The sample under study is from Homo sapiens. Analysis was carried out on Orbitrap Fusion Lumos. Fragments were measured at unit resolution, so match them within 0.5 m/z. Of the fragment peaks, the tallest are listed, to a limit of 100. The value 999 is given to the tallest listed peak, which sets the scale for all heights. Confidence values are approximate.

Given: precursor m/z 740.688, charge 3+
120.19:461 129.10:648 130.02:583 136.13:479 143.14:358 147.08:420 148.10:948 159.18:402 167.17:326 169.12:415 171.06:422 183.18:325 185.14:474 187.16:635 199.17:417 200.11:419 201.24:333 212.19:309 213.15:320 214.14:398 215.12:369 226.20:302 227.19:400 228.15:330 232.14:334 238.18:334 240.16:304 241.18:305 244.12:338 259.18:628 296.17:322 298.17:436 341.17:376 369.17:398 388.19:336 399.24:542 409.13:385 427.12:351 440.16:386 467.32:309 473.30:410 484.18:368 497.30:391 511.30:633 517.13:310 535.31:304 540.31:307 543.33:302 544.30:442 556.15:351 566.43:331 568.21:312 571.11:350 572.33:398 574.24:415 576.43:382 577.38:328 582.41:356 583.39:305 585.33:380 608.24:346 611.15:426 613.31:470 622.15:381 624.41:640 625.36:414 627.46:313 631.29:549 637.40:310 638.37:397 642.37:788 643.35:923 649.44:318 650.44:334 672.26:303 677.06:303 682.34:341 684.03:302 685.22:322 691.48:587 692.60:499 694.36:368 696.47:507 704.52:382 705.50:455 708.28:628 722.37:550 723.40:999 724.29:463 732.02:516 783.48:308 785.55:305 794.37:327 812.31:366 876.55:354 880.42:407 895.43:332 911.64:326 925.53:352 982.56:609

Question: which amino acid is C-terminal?
Arginine (R).

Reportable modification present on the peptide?
Yes. What should be reported: carbamidomethylation on C2 and phosphorylation on S3.

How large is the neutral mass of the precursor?
Evaluating 3 × (m/z − 1.00728) gives 2219.042 Da.

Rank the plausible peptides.
AC(+57.02)S(+79.97)PAASEITGLSTAVLAAHGR [fairly confident, 90%]; alternatively AC(+57.02)SPAAS(+79.97)EITGLSTAVLAAHGR [doubtful, 5%]
Localization is not certain.

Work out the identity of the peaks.
mz,ion
232.14,y(2) or b(2)
369.17,y(3)
511.30,y(5)
624.41,y(6)
627.46,y(13)^2
684.03,y(14)^2
708.28,p-H3PO4^3
723.40,y(7)
724.29,y(7) iso1
911.64,y(19)^2
982.56,y(10)

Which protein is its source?
Three-prime repair exonuclease 1 (TREX1, Q9NSU2), residues 76 to 97.

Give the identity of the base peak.
Peak at m/z 723.40, assigned y(7): the last 7 residues (VLAAHGR), charge 1+.